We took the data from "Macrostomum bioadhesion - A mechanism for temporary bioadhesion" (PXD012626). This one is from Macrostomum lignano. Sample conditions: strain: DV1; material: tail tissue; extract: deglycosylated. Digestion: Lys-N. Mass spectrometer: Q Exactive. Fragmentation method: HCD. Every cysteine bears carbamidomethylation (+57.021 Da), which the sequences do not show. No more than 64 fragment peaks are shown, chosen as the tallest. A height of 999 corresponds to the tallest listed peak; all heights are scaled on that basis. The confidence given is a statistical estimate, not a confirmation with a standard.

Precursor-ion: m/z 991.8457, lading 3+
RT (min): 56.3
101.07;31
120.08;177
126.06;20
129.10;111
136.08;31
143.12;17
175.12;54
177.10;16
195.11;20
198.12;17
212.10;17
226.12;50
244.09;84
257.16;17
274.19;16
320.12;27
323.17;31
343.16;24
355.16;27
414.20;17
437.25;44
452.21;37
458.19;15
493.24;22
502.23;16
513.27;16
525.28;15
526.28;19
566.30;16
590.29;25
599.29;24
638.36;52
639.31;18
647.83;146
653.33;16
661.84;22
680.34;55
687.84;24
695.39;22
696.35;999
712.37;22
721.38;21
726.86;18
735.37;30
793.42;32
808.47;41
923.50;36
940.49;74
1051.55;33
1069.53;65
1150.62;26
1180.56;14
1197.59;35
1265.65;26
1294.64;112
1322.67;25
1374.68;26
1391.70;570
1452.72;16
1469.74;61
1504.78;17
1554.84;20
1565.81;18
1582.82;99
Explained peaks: 175.12 is y1, 274.19 is y2, 437.25 is y3, 566.30 is y4, 680.34 is y5, 793.42 is y6, 940.49 is y7, 1069.53 is y8, 1197.59 is y9, 1294.64 is y10, 647.83 is y10(2+), 1391.70 is y11, 696.35 is y11(2+), 1504.78 is y12, 257.16 is b2, 525.28 is b5, 638.36 is b6, 695.39 is b7, 808.47 is b8, 923.50 is b9, 1051.55 is b10, 526.28 is b10(2+), 1150.62 is b11, 1265.65 is b12, 1322.67 is b13, 661.84 is b13(2+), 1469.74 is b14, 735.37 is b14(2+), 1582.82 is b15, 1180.56 is y9-NH3, 590.29 is y9-H2O(2+), 639.31 is y10-NH3(2+), 1374.68 is y11-NH3, 687.84 is y11-NH3(2+), 653.33 is b13-NH3(2+), 1452.72 is b14-NH3, 726.86 is b14-NH3(2+), 1565.81 is b15-NH3, 1554.84 is a15, 195.11 is int(PP), 198.12 is int(PQ-CO), 212.10 is int(PN), 226.12 is int(PQ), 244.09 is int(DQ), 320.12 is int(DGF), 323.17 is int(PPQ), 343.16 is int(DQV), 355.16 is int(PQE), 414.20 is int(GIDQ), 452.21 is int(PPQE), 458.19 is int(DQVD), 502.23 is int(PQEF), 599.29 is int(PPQEF), 712.37 is int(PPQEFI), 101.07 is imm(Q), 120.08 is imm(F), 136.08 is imm(Y)
Best hit: KQGPNLGIDQVDGFIPPQEFINEYVR
How sure: 0.99
Other possibilities: none
Modifications: none | Molecular formula: C135H205N35O41 | Mass error: +4.0 ppm | Share of listed intensity explained: 94% | Observed mass: 2972.515 Da